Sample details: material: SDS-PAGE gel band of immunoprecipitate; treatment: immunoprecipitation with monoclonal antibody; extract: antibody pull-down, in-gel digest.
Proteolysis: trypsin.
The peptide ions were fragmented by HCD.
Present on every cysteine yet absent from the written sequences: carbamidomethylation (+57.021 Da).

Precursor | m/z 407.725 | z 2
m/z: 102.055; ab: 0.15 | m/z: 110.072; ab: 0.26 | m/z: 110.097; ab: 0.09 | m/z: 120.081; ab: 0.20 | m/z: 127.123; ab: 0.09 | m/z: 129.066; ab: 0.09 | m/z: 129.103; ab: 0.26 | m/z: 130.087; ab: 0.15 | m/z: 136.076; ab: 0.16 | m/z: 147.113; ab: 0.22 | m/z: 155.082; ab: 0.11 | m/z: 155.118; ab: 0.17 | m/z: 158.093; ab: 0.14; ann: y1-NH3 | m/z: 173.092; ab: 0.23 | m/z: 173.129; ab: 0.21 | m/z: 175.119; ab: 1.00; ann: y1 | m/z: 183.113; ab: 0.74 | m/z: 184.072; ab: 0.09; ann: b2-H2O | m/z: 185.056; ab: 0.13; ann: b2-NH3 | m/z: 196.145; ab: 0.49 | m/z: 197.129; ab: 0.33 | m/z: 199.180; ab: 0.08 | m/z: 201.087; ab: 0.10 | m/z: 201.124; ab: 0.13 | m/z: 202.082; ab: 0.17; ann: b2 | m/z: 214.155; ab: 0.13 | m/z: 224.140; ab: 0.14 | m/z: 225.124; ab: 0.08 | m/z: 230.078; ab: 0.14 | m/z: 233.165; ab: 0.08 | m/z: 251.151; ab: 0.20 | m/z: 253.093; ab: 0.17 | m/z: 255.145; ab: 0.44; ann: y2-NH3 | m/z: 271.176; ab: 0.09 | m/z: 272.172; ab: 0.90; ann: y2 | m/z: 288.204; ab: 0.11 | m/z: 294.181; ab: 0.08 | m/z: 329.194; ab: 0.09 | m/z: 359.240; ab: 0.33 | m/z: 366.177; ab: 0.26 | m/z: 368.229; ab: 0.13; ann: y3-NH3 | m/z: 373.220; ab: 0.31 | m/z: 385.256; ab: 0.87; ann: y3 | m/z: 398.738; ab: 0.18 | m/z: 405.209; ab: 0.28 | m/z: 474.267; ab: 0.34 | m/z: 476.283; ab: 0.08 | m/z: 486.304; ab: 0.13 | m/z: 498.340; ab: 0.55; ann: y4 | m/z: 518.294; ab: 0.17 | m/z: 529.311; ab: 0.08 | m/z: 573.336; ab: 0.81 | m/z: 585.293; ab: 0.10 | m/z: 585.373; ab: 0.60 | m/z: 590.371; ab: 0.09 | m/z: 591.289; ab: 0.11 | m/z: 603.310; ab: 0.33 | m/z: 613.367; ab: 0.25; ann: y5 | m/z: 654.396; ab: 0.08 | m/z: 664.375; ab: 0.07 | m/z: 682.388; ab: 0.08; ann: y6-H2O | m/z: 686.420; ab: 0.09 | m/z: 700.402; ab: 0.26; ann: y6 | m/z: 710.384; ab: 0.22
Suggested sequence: NSDLIPR (confidence 0.50); NSDLLPR (confidence 0.50)
Measured neutral mass: 813.435 Da
Probable co-eluting peptide: IHDPQLLTER (3+), giving b2 251.151, b3 366.177, y3 405.209, y4 518.294, b5 591.289